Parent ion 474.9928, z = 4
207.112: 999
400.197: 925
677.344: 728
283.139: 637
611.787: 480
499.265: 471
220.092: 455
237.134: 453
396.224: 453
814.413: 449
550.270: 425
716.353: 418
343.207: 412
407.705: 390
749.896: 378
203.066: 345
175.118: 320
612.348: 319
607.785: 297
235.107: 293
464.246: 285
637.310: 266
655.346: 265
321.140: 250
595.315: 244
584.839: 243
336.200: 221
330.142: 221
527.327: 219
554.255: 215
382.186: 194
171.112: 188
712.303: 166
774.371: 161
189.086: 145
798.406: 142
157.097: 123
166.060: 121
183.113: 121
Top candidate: YVHVLADGDIHSSGDLAK, 90%
Elemental formula: C83H129N23O28
Monoisotopic mass: 1895.9377 Da
Bond coverage: 8 of 17
Protein: Uncharacterized oxidoreductase MSMEG_1603/MSMEI_1564 (MSMEG_1603, A0QSU4)
Organism: Mycolicibacterium smegmatis
Order taken from the database: Y1-H3, G8-D9, S12-K18
Marked peaks:
207.112: 999 (unassigned)
400.197: 925 (b3)
677.344: 728 (y7)
283.139: 637 (unassigned)
611.787: 480 (unassigned)
499.265: 471 (b4)
220.092: 455 (unassigned)
237.134: 453 (unassigned)
396.224: 453 (unassigned)
814.413: 449 (unassigned)
550.270: 425 (y11++)
716.353: 418 (unassigned)
343.207: 412 (unassigned)
407.705: 390 (y8++)
749.896: 378 (unassigned)
203.066: 345 (unassigned)
175.118: 320 (unassigned)
612.348: 319 (b5)
607.785: 297 (y12++)
235.107: 293 (unassigned)
464.246: 285 (y9++)
637.310: 266 (unassigned)
655.346: 265 (unassigned)
321.140: 250 (unassigned)
595.315: 244 (unassigned)
584.839: 243 (unassigned)
336.200: 221 (int(VHV))
330.142: 221 (unassigned)
527.327: 219 (unassigned)
554.255: 215 (unassigned)
382.186: 194 (b3-H2O)
171.112: 188 (unassigned)
712.303: 166 (unassigned)
774.371: 161 (unassigned)
189.086: 145 (unassigned)
798.406: 142 (b7)
157.097: 123 (unassigned)
166.060: 121 (unassigned)
183.113: 121 (unassigned)

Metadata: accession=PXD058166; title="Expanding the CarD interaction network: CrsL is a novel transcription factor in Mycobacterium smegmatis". The sample was obtained from Mycolicibacterium smegmatis. Sample conditions: material: cells; genotype: ApeB-FLAG; treatment: anhydrotetracycline induction; dose: 10 ng/mL anhydrotetracycline; time: stationary phase (24 h); medium: Middlebrook 7H9 with 0.2% glycerol and 0.05% Tween 80; extract: anti-FLAG immunoprecipitation eluate. Protease for the digest: trypsin. MS2 spectra: HCD, acquired on Orbitrap Fusion Lumos.